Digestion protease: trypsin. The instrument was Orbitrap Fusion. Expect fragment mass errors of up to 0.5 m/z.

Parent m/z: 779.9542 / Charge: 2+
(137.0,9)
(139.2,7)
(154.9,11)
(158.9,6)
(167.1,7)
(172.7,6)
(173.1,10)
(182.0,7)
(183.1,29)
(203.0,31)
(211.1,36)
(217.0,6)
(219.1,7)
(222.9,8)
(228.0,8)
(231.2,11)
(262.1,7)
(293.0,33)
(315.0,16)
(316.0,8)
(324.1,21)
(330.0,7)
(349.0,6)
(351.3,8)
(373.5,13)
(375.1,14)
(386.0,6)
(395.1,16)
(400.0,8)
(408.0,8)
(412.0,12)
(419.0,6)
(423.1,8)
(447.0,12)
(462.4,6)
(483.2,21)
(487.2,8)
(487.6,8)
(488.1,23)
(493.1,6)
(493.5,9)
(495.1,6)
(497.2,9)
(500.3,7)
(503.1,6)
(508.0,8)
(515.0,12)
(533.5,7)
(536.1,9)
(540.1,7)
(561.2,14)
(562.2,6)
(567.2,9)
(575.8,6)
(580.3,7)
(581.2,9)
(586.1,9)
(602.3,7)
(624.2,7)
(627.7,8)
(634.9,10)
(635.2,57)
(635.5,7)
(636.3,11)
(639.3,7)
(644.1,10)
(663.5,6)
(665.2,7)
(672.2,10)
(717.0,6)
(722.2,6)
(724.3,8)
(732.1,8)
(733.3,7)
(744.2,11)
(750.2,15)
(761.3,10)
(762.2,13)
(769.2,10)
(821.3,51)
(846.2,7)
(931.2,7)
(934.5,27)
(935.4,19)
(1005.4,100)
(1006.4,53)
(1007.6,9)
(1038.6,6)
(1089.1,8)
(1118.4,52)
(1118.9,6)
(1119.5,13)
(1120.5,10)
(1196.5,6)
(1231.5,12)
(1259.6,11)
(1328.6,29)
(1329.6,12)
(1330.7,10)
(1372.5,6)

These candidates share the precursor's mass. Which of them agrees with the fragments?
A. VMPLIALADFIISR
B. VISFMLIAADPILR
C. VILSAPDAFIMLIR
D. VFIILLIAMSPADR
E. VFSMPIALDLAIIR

Option A, VMPLIALADFIISR. Ion types: b and y; matched: 14 for A, 2 for B, 1 for C, 2 for D and 1 for E.

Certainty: very strong
Matched peaks:
| m/z | ion |
|---|---|
| 203.0 | a2 |
| 262.1 | y2 |
| 375.1 | y3 |
| 423.1 | b4-H2O |
| 488.1 | y4 |
| 503.1 | y9^2+ |
| 536.1 | b5-H2O |
| 635.2 | y5 |
| 750.2 | y6 |
| 821.3 | y7 |
| 934.5 | y8 |
| 935.4 | y8 iso1 |
| 1005.4 | y9 |
| 1006.4 | y9 iso1 |
| 1118.4 | y10 |
| 1231.5 | y11 |
| 1328.6 | y12 |
| 1329.6 | y12 iso1 |